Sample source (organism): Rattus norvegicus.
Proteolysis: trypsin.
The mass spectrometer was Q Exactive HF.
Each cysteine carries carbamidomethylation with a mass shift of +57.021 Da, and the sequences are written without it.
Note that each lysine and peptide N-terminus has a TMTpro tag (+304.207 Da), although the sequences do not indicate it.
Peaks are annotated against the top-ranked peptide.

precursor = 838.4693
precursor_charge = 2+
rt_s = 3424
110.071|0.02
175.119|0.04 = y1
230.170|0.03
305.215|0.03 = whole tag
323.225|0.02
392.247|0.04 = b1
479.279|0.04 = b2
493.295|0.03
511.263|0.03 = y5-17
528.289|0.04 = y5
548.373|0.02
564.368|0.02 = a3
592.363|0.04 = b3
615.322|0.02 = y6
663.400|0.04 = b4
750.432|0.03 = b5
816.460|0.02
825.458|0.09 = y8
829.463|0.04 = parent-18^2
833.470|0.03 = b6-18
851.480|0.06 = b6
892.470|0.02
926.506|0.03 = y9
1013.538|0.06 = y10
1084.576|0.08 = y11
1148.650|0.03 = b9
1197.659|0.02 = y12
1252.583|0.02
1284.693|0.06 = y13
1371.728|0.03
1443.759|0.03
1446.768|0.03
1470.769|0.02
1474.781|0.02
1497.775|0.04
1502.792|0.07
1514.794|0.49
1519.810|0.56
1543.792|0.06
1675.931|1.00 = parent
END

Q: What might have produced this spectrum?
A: SSIASTPLSPQAGR [confident]